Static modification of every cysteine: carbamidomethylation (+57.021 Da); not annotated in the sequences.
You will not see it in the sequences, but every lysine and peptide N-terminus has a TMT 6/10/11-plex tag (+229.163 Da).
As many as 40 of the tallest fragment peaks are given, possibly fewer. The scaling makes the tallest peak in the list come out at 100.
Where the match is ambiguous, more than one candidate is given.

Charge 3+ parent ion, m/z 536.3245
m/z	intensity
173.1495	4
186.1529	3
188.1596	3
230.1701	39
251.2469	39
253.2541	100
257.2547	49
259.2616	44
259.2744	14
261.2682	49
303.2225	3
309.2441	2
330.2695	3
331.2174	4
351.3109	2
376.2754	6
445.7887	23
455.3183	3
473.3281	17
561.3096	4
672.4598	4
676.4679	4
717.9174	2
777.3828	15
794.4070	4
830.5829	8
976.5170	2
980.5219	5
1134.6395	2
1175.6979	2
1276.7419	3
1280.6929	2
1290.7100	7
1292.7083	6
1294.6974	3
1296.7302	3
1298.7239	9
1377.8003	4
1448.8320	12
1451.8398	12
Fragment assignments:
* 376.2754 = y1
* 473.3281 = y2
* 830.5829 = y3
* 1175.6979 = y6
* 1276.7419 = y7
* 331.2174 = b1
* 561.3096 = b3
* 777.3828 = b5
* 1134.6395 = b6
* 455.3183 = y2-H2O
* 303.2225 = a1
* 230.1701 = intact tag
Candidate: TTETDKPK
Estimated probability: 0.90
Other contenders: none close
Modified residues: only the fixed ones; Calculated monoisotopic mass: 1605.9546 Da; Precursor error: -1.8 ppm; Bond coverage: 6 of 7; Observed mass: 1605.952 Da; Order not shown by the fragments: T4-D5

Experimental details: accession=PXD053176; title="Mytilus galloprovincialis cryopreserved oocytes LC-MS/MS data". The sample comes from Mytilus galloprovincialis. The protease here was trypsin. The experiment used LTQ Orbitrap Elite as its mass spectrometer.